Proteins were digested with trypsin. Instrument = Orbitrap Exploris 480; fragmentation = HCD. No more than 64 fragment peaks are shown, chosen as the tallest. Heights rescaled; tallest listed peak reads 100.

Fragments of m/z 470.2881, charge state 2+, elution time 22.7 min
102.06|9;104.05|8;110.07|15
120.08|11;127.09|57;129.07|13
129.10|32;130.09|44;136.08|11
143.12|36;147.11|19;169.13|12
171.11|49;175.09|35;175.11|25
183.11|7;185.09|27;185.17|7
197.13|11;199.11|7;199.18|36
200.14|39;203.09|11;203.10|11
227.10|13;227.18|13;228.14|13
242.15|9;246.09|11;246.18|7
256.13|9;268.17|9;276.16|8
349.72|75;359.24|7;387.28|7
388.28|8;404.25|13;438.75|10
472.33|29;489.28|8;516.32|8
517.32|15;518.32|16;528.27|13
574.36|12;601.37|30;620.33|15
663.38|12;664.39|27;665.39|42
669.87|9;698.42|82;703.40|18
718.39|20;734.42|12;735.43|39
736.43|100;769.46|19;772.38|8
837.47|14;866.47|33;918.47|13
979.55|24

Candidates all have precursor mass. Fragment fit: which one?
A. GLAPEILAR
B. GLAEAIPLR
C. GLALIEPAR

The answer is A, GLAPEILAR.

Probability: 0.99
Ions assigned:
102.06  Imm-E
143.12  a2
171.11  b2
242.15  b3
349.72  y6 2+
359.24  y3
472.33  y4
601.37  y5
698.42  y6
769.46  y7
Probably co-isolated: AMNILYEGIKEK (3+), giving y1 147.11, b2 203.09, y2 276.16, y3 404.25, y5 574.36, y6 703.40, y7 866.47, y8 979.55